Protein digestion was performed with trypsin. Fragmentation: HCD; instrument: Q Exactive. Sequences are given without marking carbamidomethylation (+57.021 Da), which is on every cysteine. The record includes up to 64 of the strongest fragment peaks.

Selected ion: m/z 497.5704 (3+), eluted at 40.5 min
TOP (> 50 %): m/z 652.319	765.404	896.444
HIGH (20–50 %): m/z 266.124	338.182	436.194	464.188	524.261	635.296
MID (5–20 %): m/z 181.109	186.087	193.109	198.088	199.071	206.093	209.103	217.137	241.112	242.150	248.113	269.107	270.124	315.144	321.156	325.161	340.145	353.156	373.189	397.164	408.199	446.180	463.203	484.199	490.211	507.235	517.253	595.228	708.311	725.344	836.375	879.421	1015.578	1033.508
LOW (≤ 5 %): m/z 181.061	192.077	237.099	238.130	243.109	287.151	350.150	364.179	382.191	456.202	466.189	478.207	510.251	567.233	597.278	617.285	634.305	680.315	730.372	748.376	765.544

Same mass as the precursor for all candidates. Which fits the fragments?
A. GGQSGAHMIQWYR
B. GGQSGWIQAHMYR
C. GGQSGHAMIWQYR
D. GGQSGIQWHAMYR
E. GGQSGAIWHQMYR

Selected: A, GGQSGAHMIQWYR. The matched b and y ions number 8 for A, 2 for B, 5 for C, 2 for D and 5 for E.

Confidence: 99%
Annotation:
338.182 → y2
524.261 → y3
652.319 → y4
765.404 → y5
896.444 → y6
1033.508 → y7
517.253 → y7^2
243.109 → b3
321.156 → y2-NH3
507.235 → y3-NH3
634.305 → y4-H2O
635.296 → y4-NH3
748.376 → y5-NH3
879.421 → y6-NH3
680.315 → y11-NH3^2
181.109 → int(AH-CO)
186.087 → int(GQ)
209.103 → int(AH)
241.112 → int(HM-CO)
242.150 → int(IQ)
266.124 → int(GAH)
269.107 → int(HM)
287.151 → int(QW-CO)
315.144 → int(QW)
340.145 → int(AHM)
350.150 → int(WY)
353.156 → int(SGAH)
373.189 → int(MIQ)
382.191 → int(HMI)
397.164 → int(GAHM)
478.207 → int(QWY)
510.251 → int(HMIQ)